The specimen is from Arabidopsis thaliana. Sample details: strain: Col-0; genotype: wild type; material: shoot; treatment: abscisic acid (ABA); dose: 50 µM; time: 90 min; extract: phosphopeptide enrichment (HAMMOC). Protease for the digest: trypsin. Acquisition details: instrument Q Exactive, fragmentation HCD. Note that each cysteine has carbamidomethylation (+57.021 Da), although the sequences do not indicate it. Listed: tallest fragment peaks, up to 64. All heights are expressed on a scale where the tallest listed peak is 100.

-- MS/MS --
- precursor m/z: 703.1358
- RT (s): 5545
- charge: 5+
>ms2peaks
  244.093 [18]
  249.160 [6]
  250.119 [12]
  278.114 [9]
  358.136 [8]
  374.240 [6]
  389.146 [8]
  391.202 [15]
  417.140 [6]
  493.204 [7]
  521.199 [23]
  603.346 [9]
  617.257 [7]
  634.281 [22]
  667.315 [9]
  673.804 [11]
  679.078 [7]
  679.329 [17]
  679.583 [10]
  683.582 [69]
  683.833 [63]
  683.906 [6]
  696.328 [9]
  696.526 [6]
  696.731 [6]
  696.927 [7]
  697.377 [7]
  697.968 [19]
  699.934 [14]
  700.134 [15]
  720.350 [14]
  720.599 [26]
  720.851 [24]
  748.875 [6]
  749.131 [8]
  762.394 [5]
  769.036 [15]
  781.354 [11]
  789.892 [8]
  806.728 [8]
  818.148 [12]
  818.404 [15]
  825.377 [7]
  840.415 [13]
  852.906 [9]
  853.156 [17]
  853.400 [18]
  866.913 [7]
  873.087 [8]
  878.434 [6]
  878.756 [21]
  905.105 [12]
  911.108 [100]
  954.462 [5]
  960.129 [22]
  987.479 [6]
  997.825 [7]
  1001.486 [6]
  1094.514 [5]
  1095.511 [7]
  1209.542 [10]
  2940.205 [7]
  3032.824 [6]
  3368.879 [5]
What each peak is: 374.240 -> y4, 603.346 -> y6 +TQ, 1094.514 -> y10, 1209.542 -> y11 +D, 673.804 -> y12++ +H, 866.913 -> y16++, 987.479 -> y18++ +IQ, 769.036 -> y21+++ +GHH, 840.415 -> y23+++ +TI, 878.756 -> y24+++ +D, 911.108 -> y25+++ +P, 960.129 -> y26+++ +F, 997.825 -> y27+++ +L, 244.093 -> b2 +NE, 358.136 -> b3 +N, 521.199 -> b4 +Y, 634.281 -> b5 +L, 781.354 -> b6 +F, 806.728 -> b21+++, 617.257 -> b5-NH3, 493.204 -> a4, 1095.511 -> y10 iso1
Likeliest peptide: NENYLFPDTIGHHIQSVTVHDGEW(+3.99)DTQGGIK
ID confidence: good
Formula: C154H227N43O52 | Backbone bonds with an ion: 15 of 30 | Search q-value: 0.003 | Neutral mass: 3510.643 Da